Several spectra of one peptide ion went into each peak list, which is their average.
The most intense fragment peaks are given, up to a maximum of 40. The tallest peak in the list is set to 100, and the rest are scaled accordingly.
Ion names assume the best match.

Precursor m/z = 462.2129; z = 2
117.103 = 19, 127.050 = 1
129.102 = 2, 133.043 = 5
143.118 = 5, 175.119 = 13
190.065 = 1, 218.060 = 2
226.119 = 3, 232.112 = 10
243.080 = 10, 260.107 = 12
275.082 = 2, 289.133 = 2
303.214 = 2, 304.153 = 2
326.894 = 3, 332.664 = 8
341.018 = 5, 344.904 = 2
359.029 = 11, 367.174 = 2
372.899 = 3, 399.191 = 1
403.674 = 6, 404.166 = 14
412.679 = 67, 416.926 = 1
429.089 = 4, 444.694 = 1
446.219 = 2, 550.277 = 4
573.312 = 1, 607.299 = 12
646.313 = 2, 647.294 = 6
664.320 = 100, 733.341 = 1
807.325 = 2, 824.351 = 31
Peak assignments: 175.119 -> y1 +R, 303.214 -> y2 +K, 550.277 -> y4 +SC[Carbamidomethyl], 607.299 -> y5 +G, 304.153 -> y5(2+), 664.320 -> y6 +G, 332.664 -> y6(2+), 824.351 -> y7 +C[Carbamidomethyl], 412.679 -> y7(2+), 260.107 -> b2 +VC[Carbamidomethyl], 446.219 -> y3-17, 646.313 -> y6-18, 647.294 -> y6-17, 807.325 -> y7-17, 403.674 -> y7-18(2+), 404.166 -> y7-17(2+), 232.112 -> a2, 289.133 -> a3, 190.065 -> internal C[Carbamidomethyl]G-28, 218.060 -> internal C[Carbamidomethyl]G, 275.082 -> internal C[Carbamidomethyl]GG, 133.043 -> imm C(cam)
Peptide call: VC[Carbamidomethyl]GGSC[Carbamidomethyl]KR (very high)
Modified residues: carbamidomethylation on C2 and carbamidomethylation on C6; Formula: C34H62N14O12S2; Theoretical neutral mass: 922.4113 Da; Matched intensity: 80%; Bond coverage: 6 of 7

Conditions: Sample from Homo sapiens. Ions fragmented via HCD.